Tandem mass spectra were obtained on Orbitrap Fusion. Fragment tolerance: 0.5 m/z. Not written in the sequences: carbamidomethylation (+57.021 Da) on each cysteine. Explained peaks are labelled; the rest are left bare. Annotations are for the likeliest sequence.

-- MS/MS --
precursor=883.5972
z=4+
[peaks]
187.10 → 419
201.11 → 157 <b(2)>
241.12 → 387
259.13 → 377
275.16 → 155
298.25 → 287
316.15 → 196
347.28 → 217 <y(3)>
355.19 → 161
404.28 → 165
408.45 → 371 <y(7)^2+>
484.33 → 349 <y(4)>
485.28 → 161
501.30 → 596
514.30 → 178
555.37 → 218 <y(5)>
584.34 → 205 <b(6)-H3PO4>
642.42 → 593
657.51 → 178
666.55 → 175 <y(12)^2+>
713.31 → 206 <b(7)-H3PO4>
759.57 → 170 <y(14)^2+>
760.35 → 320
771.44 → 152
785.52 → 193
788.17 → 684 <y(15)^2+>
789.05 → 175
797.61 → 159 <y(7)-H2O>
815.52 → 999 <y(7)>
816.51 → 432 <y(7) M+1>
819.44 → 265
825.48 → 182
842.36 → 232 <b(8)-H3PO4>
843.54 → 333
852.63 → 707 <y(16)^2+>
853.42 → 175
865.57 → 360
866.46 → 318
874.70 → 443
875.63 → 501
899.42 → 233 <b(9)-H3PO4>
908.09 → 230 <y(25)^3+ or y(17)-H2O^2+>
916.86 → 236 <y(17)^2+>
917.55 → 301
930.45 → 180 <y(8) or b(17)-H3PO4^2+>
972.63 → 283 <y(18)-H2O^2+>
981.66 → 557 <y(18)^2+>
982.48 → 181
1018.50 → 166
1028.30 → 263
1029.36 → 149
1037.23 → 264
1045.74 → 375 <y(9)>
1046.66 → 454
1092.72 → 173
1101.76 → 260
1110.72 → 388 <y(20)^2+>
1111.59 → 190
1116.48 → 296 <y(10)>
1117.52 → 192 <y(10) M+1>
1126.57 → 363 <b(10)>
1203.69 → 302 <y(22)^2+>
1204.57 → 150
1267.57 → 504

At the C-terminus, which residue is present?
Lysine (K)

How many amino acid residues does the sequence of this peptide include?
32 residues.

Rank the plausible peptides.
AEQGS[Phospho]EEEGEGEEEEEEGGESKADDPYAHLSK (prob. 99%)

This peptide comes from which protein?
ATP-binding cassette sub-family F member 1 (ABCF1, Q8NE71), residues 224 to 255.